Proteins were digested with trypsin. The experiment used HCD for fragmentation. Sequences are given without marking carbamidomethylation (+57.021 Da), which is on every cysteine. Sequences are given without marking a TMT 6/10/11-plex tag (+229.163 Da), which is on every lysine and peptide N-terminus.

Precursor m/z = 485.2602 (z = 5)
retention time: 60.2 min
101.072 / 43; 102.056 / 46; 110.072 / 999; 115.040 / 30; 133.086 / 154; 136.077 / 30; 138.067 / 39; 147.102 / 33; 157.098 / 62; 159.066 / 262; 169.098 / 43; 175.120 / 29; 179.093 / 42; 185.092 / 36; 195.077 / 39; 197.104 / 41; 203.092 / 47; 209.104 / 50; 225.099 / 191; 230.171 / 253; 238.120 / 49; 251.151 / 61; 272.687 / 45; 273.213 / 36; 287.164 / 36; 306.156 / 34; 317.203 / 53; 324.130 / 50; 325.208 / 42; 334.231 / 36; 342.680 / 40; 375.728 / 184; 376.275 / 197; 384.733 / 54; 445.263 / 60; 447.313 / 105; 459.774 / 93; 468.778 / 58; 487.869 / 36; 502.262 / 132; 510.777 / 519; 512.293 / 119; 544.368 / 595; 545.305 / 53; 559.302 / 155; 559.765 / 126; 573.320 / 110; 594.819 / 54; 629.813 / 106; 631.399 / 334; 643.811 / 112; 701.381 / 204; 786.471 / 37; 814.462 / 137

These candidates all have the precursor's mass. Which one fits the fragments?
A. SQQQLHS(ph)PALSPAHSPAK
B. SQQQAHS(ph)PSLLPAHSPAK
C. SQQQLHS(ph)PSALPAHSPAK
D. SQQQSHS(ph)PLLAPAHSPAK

Chosen: A (SQQQLHS(ph)PALSPAHSPAK). A count of matched b and y ions gives 15 for A, 11 for B, 13 for C and 11 for D.

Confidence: high, 99%
Labelled peaks: 101.07 is Q immonium | 110.07 is H immonium | 157.10 is internal-SP-CO | 169.10 is internal-PA | 185.09 is internal-SP | 197.10 is internal-HS-CO | 209.10 is internal-AH | 225.10 is internal-HS | 230.17 is tag ion | 251.15 is internal-LH | 272.69 is y3²⁺ | 306.16 is internal-PAH | 317.20 is b1 | 375.73 is y5-H2O²⁺ | 376.28 is y1 | 384.73 is y5²⁺ | 445.26 is b2 | 447.31 is y2 | 459.77 is y7-H2O²⁺ | 468.78 is y7²⁺ | 510.78 is b7-H3PO4²⁺ | 512.29 is y8²⁺ | 544.37 is y3 | 559.30 is b8-H3PO4²⁺ | 559.77 is b7²⁺ | 573.32 is b3 | 594.82 is b9-H3PO4²⁺ | 631.40 is y4 | 643.81 is b9²⁺ | 701.38 is b4 | 786.47 is a5 | 814.46 is b5